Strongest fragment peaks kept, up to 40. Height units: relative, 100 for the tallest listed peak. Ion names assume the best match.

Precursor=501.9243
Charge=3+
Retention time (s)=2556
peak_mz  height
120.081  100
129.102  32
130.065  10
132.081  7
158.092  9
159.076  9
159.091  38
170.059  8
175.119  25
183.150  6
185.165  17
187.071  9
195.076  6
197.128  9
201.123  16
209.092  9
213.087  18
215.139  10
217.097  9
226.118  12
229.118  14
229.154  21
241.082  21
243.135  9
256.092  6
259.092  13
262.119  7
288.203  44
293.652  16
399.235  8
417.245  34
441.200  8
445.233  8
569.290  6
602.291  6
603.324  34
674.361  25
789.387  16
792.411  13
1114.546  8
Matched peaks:
ion	m/z
imm. F	120.081
y(1)-NH3	158.092
int DA-CO	159.076
imm. W	159.091
y(1)	175.119
int DA	187.071
int DI-CO	201.123
int PD	213.087
int EL-CO	215.139
int DI	229.118
int EL	243.135
b(2)	262.119
y(2)	288.203
y(4)-NH3 2+	293.652
y(3)-H2O	399.235
y(3)	417.245
int PDID	441.200
b(5)	602.291
y(4)	603.324
y(5)	674.361
y(6)	789.387
y(9)	1114.546
Hits:
1. FNKPDIDAWELR, 0.99
Modified residues: none
Elemental formula: C69H102N18O20
Mass error: -0.5 ppm
Cleavages seen: 9 of 11
Measured neutral mass: 1502.751 Da

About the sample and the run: The sample comes from Mus musculus. The sample: material: kidney mitochondrial membranes; genotype: Ndufs4 knockout (-/-); health: Leigh syndrome model; time: age 4-5 weeks. Protease for the digest: trypsin. How were the spectra acquired? On Q Exactive HF, using HCD.